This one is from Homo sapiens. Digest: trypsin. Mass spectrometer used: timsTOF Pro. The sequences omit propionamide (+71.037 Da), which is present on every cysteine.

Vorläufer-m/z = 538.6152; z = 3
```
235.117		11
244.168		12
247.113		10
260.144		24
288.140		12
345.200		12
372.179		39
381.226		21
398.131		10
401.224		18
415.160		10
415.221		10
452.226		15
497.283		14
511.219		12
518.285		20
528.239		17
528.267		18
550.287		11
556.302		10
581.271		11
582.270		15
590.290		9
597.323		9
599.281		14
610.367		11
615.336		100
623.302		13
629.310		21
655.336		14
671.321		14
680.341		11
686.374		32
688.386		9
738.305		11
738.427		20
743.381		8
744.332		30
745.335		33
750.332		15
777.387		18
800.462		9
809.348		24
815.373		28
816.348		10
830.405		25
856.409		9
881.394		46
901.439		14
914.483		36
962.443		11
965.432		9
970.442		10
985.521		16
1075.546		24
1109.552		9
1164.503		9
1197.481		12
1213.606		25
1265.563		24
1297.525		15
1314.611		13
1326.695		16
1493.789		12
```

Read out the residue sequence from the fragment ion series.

The neutral mass is 1612.824 Da for the 3+ precursor at m/z 538.6152.

y fragments, read from the C-terminus, starting with one water and one proton (19.018):
y2 244.168: +225.150 = tentatively K + P, order unknown
y3 381.226: +137.058 = H
y4 518.285: +137.059 = H
y5 615.336: +97.051 = P
y6 686.374: +71.038 = A
y8 914.483: +228.109 = tentatively D + L/I, or E + V, or M + P, order unknown
y9 985.521: +71.038 = A
y11 1213.606: +228.085 = tentatively M + P, or N + N, order unknown
y12 1326.695: +113.089 = L/I
From the end of the y ladder to the whole peptide (MH+): 287.14 = tentatively C(+71.04) + L/I, or M + R, or T + W, order unknown

Reading from the N-terminal end, the b series starts at a proton (1.007):
b2 288.140: +287.133 = tentatively C(+71.04) + L/I, or M + R, or T + W, order unknown
b3 401.224: +113.084 = L/I
b5 629.310: +228.086 = tentatively M + P, or N + N, order unknown
b 815.373: +186.063 = tentatively W, or A + D, or E + G, order unknown

Given the precursor mass, the b ion at 815.373 and the y ion at 914.483 break bonds that are 115.02 apart: D
Given the precursor mass, the b ion at 815.373 and the y ion at 686.374 break bonds that are 113.09 apart: L/I

These singly charged ions give only part of the sequence: <gap 287.133>L<gap 228.086>ADLAPHH<gap 225.150>. I and L are not distinguished.

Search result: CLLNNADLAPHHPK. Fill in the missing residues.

- C[Propionamide]L: calculated 287.130, observed 287.133
- NN: calculated 228.086, observed 228.086
- PK: calculated 225.148, observed 225.150
Its calculated mass is 1612.814 Da, and the precursor gives 1612.824.

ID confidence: 99%
Peak annotations: 244.17 (y2) | 381.23 (y3) | 518.29 (y4) | 615.34 (y5) | 686.37 (y6) | 914.48 (y8) | 985.52 (y9) | 550.29 (y10(2+)) | 1213.61 (y11) | 1326.70 (y12) | 288.14 (b2) | 401.22 (b3) | 629.31 (b5) | 815.37 (b7) | 655.34 (y12-NH3(2+)) | 260.14 (a2) | 372.18 (int PHH) | 415.16 (int NNAD)